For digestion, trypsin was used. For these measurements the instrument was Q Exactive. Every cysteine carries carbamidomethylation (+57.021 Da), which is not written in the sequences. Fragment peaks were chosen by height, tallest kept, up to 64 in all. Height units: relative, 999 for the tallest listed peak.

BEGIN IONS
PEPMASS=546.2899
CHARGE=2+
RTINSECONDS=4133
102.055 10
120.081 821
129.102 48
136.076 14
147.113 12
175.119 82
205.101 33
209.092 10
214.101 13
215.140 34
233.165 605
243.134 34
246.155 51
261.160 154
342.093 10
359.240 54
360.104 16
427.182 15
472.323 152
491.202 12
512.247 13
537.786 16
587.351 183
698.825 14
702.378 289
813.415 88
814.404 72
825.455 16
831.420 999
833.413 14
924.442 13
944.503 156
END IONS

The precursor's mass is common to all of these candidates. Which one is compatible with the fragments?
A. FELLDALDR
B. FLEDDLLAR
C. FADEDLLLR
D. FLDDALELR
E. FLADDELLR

Answer B: FLEDDLLAR. Compare the matched b and y ions: 3 for A, 9 for B, 2 for C, 4 for D and 4 for E.

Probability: 99%
Marked peaks: 102.06 [imm(E)], 120.08 [imm(F)], 175.12 [y1], 215.14 [internal-LE-28], 233.17 [a2], 243.13 [internal-LE], 246.16 [y2], 261.16 [b2], 342.09 [internal-EDD-18], 359.24 [y3], 360.10 [internal-EDD], 472.32 [y4], 587.35 [y5], 702.38 [y6], 813.42 [y7-18], 831.42 [y7], 944.50 [y8]